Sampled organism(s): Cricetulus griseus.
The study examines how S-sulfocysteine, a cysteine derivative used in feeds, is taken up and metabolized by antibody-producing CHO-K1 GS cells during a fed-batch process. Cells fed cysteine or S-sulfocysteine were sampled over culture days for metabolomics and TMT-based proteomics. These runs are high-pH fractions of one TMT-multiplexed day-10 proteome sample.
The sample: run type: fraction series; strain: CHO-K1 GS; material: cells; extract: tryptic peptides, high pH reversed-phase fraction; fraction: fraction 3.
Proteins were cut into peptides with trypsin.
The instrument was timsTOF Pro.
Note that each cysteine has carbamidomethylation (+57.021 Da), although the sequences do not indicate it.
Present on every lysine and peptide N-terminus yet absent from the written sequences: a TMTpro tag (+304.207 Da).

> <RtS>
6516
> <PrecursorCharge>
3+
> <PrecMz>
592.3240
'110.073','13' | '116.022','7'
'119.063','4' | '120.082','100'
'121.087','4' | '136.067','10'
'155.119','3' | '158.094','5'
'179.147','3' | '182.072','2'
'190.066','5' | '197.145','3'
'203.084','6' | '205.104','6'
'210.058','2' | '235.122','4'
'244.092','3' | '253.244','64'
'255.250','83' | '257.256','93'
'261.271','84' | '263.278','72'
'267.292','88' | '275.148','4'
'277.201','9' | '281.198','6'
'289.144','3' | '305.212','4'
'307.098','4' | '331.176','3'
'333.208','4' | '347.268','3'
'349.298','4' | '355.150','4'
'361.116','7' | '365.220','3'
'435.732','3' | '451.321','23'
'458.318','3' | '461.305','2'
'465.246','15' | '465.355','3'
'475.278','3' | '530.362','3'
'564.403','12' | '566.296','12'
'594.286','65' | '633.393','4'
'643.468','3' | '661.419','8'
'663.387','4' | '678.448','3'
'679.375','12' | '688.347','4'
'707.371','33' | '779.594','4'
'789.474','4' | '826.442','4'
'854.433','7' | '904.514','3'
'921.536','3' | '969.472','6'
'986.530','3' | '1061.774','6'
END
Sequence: CELFDQNLK
ID confidence: 0.99
Formula: C66[13C]14H129N15[15N]4O23S | Calculated mass: 1773.9581 Da | Precursor error: -4.4 ppm | Share of listed intensity explained: 32% | Observed mass: 1773.950 Da | Residues the ladder does not order: none
Fragment ions:
y1 451.321
y2 564.403
y3 678.448
y5 921.536
b1 465.246
b2 594.286
b3 707.371
b4 854.433
b5 969.472
y3-NH3 661.419
y4-NH3 789.474
y5-NH3 904.514
a2 566.296
a3 679.375
a4 826.442
immonium F 120.082
immonium F iso1 121.087